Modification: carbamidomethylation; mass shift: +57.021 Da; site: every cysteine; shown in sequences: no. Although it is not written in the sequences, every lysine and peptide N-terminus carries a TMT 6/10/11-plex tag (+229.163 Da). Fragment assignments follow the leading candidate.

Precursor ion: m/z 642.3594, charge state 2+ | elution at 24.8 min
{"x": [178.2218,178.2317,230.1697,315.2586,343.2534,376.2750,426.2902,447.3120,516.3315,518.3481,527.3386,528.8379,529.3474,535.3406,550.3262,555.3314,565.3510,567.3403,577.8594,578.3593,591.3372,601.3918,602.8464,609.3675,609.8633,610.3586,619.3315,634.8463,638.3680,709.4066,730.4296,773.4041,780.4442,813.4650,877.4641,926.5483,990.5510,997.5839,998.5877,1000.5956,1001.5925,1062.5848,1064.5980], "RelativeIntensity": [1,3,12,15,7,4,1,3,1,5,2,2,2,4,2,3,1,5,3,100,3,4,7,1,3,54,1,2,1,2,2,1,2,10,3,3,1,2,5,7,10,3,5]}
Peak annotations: 230.1697 is tag ion; 315.2586 is a(1); 343.2534 is b(1); 376.2750 is y(1); 426.2902 is b(2)-CH4SO; 447.3120 is y(2); 518.3481 is y(3); 555.3314 is b(3)-CH4SO; 591.3372 is a(3); 610.3586 is precursor-CH4SO^2; 619.3315 is b(3); 730.4296 is y(5)-CH4SO; 773.4041 is b(5)-CH4SO; 877.4641 is y(6)-CH4SO
Top hit: IM(ox)EM(ox)AAK (probable)
PTMs: oxidation on M2 and oxidation on M4
Formula: C49[13C]8H100N10[15N]2O16S2
Monoisotopic mass: 1282.7031 Da
Backbone bonds with an ion: 5 of 6
Neutral mass: 1282.704 Da

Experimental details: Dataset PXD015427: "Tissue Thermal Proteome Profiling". Organism of origin: Rattus norvegicus. Enzyme used for proteolysis: trypsin. Setup: Q Exactive, HCD.